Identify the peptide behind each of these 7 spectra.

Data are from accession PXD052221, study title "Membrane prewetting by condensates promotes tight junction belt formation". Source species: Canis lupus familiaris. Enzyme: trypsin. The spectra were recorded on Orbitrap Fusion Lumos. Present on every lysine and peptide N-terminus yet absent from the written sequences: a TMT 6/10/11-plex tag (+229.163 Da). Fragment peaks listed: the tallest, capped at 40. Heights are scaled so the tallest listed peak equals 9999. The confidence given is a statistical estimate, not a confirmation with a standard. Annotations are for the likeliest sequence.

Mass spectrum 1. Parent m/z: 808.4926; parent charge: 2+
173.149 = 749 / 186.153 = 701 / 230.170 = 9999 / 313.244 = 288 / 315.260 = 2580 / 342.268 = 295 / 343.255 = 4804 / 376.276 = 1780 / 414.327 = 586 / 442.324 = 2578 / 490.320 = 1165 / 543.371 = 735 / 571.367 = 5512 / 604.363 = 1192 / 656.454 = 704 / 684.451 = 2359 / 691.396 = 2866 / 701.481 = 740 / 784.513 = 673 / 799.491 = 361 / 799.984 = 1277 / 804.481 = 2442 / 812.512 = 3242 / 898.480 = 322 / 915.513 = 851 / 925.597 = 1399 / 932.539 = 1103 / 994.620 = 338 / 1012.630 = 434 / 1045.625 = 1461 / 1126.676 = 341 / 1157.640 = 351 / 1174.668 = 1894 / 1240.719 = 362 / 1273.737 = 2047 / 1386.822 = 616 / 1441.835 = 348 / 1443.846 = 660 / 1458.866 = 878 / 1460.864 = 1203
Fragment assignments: 376.276 y1+; 490.320 y2+; 604.363 y3+; 691.396 y4+; 804.481 y5+; 932.539 y6+; 1045.625 y7+; 1174.668 y8+; 1273.737 y9+; 343.255 b1+; 442.324 b2+; 571.367 b3+; 684.451 b4+; 812.512 b5+; 925.597 b6+; 1012.630 b7+; 1126.676 b8+; 1240.719 b9+; 915.513 y6-NH3+; 1157.640 y8-NH3+; 994.620 b7-H2O+; 315.260 a1+; 414.327 a2+; 543.371 a3+; 656.454 a4+; 784.513 a5+; 799.491 p-H2O++; 799.984 p-NH3++; 230.170 intact tag
Shortlist:
1. LVELQLSNNK [99%]
Bond coverage: 9 of 9; Protein: Ribonuclease/angiogenin inhibitor 1 (RNH1, A0A8C0TL53); Location: 447-456

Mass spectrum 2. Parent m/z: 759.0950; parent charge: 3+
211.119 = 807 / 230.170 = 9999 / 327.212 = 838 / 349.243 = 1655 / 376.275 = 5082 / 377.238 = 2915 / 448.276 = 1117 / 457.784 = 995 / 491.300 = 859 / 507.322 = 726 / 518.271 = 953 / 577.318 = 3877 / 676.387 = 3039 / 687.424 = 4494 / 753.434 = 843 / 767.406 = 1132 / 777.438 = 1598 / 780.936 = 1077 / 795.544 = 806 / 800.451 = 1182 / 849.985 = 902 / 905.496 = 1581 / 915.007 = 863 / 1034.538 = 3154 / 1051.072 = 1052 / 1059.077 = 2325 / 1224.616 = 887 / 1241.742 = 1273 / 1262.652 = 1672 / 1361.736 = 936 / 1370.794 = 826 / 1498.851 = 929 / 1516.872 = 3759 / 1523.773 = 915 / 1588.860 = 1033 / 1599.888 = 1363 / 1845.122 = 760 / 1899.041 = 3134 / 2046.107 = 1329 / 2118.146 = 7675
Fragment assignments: 376.275 y1+; 491.300 y2+; 687.424 y4+; 457.784 y6++; 507.322 y7++; 1241.742 y9+; 1370.794 y10+; 1498.851 y11+; 1599.888 y12+; 800.451 y12++; 849.985 y13++; 1899.041 y15+; 377.238 b1+; 448.276 b2+; 577.318 b3+; 676.387 b4+; 777.438 b5+; 905.496 b6+; 1034.538 b7+; 1262.652 b9+; 1361.736 b10+; 1588.860 b12+; 349.243 a1+; 753.434 p-NH3+++; 327.212 internal VAR; 230.170 intact tag
Shortlist:
1. FAEVTQEVEVARPVDK [99%]
Bond coverage: 12 of 15; Protein: Kinesin-like protein (KIF23, A0A8C0YX46); Location: 443-458

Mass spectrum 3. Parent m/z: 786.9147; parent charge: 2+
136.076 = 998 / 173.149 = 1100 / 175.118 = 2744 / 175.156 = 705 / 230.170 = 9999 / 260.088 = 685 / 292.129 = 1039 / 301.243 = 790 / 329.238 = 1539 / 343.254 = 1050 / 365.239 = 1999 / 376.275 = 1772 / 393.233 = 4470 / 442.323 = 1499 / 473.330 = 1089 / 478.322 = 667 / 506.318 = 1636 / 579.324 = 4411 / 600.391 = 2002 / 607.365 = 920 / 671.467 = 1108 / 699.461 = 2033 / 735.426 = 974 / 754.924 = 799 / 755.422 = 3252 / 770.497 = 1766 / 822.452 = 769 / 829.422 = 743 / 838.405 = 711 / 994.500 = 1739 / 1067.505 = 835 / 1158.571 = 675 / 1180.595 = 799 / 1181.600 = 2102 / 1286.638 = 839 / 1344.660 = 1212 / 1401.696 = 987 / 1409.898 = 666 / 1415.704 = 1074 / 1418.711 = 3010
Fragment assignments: 175.118 y1+; 579.324 y4+; 838.405 y7+; 1067.505 y9+; 1180.595 y10+; 393.233 b1+; 506.318 b2+; 607.365 b3+; 735.426 b4+; 822.452 b5+; 994.500 b7+; 365.239 a1+; 478.322 a2+; 260.088 internal SGD; 136.076 imm. Y; 230.170 intact tag
Shortlist:
1. YITQSGDYQLR [99%]
Bond coverage: 7 of 10

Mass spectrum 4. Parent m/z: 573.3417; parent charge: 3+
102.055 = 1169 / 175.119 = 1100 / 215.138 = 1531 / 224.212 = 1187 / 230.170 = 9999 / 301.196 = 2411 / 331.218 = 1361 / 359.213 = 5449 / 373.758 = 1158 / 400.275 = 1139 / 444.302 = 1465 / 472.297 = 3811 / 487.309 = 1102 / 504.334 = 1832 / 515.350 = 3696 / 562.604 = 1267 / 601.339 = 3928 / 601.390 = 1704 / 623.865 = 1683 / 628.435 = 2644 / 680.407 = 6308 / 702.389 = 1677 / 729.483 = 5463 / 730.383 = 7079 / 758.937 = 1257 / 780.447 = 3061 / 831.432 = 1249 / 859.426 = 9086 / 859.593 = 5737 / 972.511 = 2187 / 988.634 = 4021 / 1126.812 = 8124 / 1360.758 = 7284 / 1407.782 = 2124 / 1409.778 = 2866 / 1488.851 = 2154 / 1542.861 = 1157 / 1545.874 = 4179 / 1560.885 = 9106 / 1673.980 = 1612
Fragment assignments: 373.758 y4++; 859.593 y5+; 988.634 y6+; 623.865 y8++; 680.407 y9++; 359.213 b1+; 472.297 b2+; 601.339 b3+; 730.383 b4+; 859.426 b5+; 972.511 b6+; 515.350 y2-NH3+; 628.435 y3-NH3+; 729.483 y4-NH3+; 331.218 a1+; 444.302 a2+; 702.389 a4+; 831.432 a5+; 215.138 internal IT; 102.055 imm. E; 230.170 intact tag
Shortlist:
1. ELEEEITLRK [99%]
Bond coverage: 6 of 9

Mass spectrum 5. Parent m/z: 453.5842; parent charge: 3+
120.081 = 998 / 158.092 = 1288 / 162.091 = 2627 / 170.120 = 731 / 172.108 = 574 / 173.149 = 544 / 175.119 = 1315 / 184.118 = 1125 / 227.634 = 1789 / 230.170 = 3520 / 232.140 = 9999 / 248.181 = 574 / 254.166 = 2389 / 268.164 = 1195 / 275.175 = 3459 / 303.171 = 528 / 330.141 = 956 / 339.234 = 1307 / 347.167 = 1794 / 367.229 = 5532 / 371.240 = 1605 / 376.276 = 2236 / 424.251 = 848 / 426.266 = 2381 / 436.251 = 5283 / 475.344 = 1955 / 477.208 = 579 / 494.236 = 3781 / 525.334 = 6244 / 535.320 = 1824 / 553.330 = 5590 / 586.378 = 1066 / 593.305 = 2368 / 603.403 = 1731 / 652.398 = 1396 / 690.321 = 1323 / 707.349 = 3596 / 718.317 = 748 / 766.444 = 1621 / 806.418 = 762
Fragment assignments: 175.119 y1+; 232.140 y2+; 347.167 y3+; 494.236 y4+; 593.305 y5+; 707.349 y6+; 806.418 y7+; 367.229 b1+; 184.118 b1++; 227.634 b2++; 553.330 b3+; 652.398 b4+; 766.444 b5+; 158.092 y1-NH3+; 330.141 y3-NH3+; 477.208 y4-NH3+; 690.321 y6-NH3+; 436.251 b2-H2O+; 535.320 b3-H2O+; 268.164 b3-H2O++; 424.251 b6-H2O++; 339.234 a1+; 426.266 a2+; 525.334 a3+; 120.081 imm. F; 230.170 intact tag
Shortlist:
1. HSVVNVFDGR [99%]
Bond coverage: 9 of 9

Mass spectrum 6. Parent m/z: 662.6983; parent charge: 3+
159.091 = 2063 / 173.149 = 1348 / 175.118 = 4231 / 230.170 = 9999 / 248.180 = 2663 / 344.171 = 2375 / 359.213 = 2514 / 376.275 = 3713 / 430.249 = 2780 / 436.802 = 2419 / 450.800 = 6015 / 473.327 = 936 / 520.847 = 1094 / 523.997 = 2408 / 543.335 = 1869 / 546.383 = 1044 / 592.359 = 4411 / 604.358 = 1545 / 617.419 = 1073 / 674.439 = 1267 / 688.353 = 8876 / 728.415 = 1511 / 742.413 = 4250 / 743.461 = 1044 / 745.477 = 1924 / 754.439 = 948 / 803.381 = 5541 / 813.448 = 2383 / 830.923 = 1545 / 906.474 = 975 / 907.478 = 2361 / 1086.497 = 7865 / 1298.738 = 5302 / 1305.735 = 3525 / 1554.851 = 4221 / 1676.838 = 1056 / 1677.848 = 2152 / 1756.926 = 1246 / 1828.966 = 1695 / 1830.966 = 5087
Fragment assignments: 175.118 y1+; 688.353 y6+; 803.381 y7+; 1086.497 y10+; 359.213 b1+; 430.249 b2+; 543.335 b3+; 450.800 b4++; 592.359 b7++; 1298.738 b8+; 742.413 b10++; 1554.851 b11+; 813.448 b12++; 344.171 y2-NH3+; 159.091 imm. W; 230.170 intact tag
Shortlist:
1. EALKPADDGQAAWR [99%]
Bond coverage: 10 of 13; Protein: Elongator complex protein 6 (ELP6, A0A8C0PJG7); Location: 137-150

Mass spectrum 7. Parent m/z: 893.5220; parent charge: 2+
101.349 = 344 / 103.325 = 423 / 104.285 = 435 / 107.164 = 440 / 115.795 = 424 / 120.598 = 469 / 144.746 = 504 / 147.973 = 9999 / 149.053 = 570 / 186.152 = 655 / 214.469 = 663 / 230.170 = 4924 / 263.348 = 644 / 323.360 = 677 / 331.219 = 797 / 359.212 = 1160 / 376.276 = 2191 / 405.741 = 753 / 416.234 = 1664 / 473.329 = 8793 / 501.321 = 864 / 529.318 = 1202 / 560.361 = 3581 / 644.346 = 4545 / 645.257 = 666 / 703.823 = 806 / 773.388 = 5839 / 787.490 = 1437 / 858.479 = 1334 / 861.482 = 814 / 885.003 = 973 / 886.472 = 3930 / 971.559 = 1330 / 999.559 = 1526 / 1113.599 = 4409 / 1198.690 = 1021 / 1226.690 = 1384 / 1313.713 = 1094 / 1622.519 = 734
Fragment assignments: 376.276 y1+; 473.329 y2+; 560.361 y3+; 787.490 y5+; 359.212 b1+; 416.234 b2+; 529.318 b3+; 644.346 b4+; 773.388 b5+; 886.472 b6+; 999.559 b7+; 1113.599 b8+; 1226.690 b9+; 1313.713 b10+; 331.219 a1+; 501.321 a3+; 858.479 a6+; 971.559 a7+; 1198.690 a9+; 885.003 p-NH3++; 230.170 intact tag
Shortlist:
1. EGLDELINISPK [99%]
Bond coverage: 11 of 11